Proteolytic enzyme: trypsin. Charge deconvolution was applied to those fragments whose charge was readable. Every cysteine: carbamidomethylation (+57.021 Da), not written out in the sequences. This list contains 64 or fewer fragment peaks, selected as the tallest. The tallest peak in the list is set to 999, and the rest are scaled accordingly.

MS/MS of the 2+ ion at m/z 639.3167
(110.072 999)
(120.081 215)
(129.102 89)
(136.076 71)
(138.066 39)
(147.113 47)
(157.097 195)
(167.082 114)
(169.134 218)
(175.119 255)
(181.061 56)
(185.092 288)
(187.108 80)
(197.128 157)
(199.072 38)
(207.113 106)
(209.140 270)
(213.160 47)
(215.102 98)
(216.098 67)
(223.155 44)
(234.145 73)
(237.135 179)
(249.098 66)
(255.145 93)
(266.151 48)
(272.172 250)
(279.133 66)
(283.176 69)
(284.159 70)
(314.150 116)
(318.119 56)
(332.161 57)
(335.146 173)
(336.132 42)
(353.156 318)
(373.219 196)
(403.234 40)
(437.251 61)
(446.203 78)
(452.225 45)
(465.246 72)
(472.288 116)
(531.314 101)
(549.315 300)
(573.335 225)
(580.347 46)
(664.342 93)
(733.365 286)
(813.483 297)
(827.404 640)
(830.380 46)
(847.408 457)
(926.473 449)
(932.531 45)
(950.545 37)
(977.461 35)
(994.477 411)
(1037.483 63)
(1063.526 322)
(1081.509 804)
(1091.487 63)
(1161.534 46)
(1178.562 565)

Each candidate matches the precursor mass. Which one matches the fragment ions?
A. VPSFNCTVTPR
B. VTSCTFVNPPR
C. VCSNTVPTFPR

Option A, VPSFNCTVTPR. Counting the matched b and y ions gives 12 for A, 3 for B and 3 for C.

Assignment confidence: confident
Peak labels:
y9: 1081.51
y10: 1178.56
y7: 847.41
y8: 994.48
int. PS: 185.09
y6: 733.37
y1: 175.12
y2: 272.17
y5: 573.34
a2: 169.13
Imm-F: 120.08
y3: 373.22
int. PS-CO: 157.10
b2: 197.13
int. PSF-H2O: 314.15
y4: 472.29
int. PS-H2O: 167.08
y2-NH3: 255.15
int. PSFN: 446.20
b3: 284.16
int. PSF: 332.16
b3-H2O: 266.15
y10-NH3: 1161.53
y7-NH3: 830.38